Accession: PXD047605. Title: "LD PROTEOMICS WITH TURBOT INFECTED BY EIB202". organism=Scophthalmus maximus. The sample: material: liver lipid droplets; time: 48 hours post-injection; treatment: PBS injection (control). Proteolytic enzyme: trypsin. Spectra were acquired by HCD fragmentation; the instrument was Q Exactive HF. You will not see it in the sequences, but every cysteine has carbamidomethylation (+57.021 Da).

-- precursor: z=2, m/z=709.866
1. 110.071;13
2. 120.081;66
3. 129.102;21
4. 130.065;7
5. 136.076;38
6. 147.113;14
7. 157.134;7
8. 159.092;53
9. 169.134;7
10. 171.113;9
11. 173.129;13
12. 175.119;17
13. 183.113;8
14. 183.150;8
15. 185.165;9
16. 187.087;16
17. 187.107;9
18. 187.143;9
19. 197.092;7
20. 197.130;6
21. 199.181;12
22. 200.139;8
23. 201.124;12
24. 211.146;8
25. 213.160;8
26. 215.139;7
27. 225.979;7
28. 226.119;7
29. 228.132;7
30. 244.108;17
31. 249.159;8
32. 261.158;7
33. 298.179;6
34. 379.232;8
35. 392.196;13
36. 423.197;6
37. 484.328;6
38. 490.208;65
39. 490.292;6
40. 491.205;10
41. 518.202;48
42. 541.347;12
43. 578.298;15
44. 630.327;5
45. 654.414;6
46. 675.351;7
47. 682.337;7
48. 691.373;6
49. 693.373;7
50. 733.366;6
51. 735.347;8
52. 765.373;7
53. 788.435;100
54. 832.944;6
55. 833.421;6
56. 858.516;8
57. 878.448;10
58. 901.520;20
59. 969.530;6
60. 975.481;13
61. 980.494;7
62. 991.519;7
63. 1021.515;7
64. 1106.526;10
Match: (pyro)-QYGWLPISVMNK, probability 0.90
Molecular formula: C67H99N15O17S
Calculated mass: 1417.7064 Da
Bonds covered: 6 of 11
Precursor neutral mass: 1417.717 Da
Order not shown by the fragments: Q1-W4, P6-I7, S8-V9
Fragment ions:
y1-H2O 129.102
imm(Y) 136.076
y1 147.113
imm(W) 159.092
y2 261.158
internal PIS 298.179
y3 392.196
a4 490.208
b4 518.202
y5 578.298
y7 788.435
y8 901.520